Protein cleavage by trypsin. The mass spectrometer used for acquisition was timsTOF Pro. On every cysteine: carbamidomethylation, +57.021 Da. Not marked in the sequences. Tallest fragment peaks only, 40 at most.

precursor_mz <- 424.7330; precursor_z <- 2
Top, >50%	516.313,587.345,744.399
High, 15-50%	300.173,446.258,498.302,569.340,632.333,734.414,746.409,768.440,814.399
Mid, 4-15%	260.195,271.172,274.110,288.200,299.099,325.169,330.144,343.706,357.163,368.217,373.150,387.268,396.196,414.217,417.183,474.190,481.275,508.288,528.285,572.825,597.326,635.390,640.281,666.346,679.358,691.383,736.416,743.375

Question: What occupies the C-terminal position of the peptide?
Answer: That is arginine (R).

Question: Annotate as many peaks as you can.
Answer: y2 +LR 288.200 | y3 +V 387.268 | y4 +E 516.313 | y5 +A 587.345 | y6 +F 734.414 | y2-NH3 271.172 | y4-H2O 498.302 | y5-H2O 569.340

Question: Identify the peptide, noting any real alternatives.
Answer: NFAEVLR (prob. 99%)

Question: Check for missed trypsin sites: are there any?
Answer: No missed cleavages.

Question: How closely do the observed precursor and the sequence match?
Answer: Theory gives m/z 424.7349; the error is then -4.4 ppm.

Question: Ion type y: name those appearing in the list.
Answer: y2, y3, y4, y5 and y6.